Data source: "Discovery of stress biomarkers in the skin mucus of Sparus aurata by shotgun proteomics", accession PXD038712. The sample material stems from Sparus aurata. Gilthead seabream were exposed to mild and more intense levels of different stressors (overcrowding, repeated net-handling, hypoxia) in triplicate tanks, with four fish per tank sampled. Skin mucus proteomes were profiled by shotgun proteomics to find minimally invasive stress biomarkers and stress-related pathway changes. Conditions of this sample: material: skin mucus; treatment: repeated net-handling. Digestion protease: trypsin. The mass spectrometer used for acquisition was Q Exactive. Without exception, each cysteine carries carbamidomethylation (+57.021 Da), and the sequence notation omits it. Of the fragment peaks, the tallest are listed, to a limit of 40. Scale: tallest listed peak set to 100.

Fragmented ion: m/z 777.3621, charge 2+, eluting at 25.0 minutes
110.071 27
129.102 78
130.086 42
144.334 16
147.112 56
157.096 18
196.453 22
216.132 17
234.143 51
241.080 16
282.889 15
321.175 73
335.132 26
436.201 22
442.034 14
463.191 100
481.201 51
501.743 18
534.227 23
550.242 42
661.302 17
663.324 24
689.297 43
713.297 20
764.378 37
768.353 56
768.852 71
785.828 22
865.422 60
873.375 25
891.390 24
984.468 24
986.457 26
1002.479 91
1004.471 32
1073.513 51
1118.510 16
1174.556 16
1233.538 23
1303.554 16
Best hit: [Gln->pyro-Glu]-QGPNTAHTTINDSSK
Confidence: confident
Precursor error: -1.4 ppm
Bond coverage: 11 of 14
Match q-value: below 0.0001
Order taken from the database: Q1-N4
Annotation:
m/z 147.11: y_1+
m/z 234.14: y_2+
m/z 321.18: y_3+
m/z 436.20: y_4+
m/z 550.24: y_5+
m/z 663.32: y_6+
m/z 764.38: y_7+
m/z 865.42: y_8+
m/z 1002.48: y_9+
m/z 501.74: y_9++
m/z 1073.51: y_10+
m/z 1174.56: y_11+
m/z 481.20: b_5+
m/z 689.30: b_7+
m/z 891.39: b_9+
m/z 1004.47: b_10+
m/z 1118.51: b_11+
m/z 1233.54: b_12+
m/z 129.10: y_1-H2O+
m/z 130.09: y_1-NH3+
m/z 216.13: y_2-H2O+
m/z 984.47: y_9-H2O+
m/z 463.19: b_5-H2O+
m/z 534.23: b_6-H2O+
m/z 873.38: b_9-H2O+
m/z 986.46: b_10-H2O+
m/z 1303.55: b_13-NH3+
m/z 661.30: a_7+
m/z 768.35: p-H2O++
m/z 768.85: p-NH3++
m/z 110.07: immonium H